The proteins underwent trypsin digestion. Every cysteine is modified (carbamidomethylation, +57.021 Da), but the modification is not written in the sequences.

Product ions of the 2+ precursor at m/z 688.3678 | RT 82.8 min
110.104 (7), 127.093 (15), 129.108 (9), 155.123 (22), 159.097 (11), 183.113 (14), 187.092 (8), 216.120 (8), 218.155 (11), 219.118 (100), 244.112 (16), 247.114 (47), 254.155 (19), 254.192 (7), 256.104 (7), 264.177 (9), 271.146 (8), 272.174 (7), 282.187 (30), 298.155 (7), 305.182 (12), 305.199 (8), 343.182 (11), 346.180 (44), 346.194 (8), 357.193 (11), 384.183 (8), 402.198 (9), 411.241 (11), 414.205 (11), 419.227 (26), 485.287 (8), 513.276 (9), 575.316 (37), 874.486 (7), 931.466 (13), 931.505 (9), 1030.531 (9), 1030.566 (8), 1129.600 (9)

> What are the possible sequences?
M(ox)VVVGWLGVNSAK
Match confidence: very high, 99%

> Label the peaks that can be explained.
183.11 (b2-CH4SO+); 218.16 (y2+); 219.12 (a2+); 244.11 (GW internal); 247.11 (b2+); 271.15 (GVN internal); 282.19 (b3-CH4SO+); 305.18 (y3+); 343.18 (VGW internal); 346.18 (b3+); 357.19 (GWL internal); 402.20 (y4-NH3+); 419.23 (y4+); 575.32 (y6+); 874.49 (y8+); 931.51 (y9+); 1030.57 (y10+)